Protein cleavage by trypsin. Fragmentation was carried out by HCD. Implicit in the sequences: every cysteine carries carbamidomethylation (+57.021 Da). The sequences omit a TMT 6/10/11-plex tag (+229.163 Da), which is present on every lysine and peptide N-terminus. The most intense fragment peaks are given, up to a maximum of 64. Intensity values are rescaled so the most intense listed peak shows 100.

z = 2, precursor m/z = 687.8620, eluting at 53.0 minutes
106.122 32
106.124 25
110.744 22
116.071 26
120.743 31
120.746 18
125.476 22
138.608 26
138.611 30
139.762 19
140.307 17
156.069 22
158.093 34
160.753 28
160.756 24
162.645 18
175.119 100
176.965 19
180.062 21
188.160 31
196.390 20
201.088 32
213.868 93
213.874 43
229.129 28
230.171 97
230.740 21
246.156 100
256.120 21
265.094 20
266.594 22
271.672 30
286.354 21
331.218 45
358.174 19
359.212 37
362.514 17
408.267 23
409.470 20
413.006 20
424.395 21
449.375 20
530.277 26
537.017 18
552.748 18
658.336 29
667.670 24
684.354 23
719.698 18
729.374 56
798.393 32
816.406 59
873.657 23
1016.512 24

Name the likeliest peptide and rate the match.
1. ENGQASIAEAR - very high, 99%

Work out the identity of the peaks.
y1 +R = 175.119, y2 +A = 246.156, y10 = 1016.512, b1 +E = 359.212, b3 +NG = 530.277, b4 +Q = 658.336, b5 +A = 729.374, b6 +S = 816.406, y1-NH3 = 158.093, y2-NH3 = 229.129, y3-NH3 = 358.174, b6-H2O = 798.393, a1 = 331.218, intact tag = 230.171

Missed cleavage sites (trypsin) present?
No missed sites.

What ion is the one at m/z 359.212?
The peak at m/z 359.212 is the ion b1, which here means the first residue (E), charge 1+.

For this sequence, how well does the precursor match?
That is an error of -0.5 ppm, since the calculated m/z is 687.8624.

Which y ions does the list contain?
y1, y2 and y10.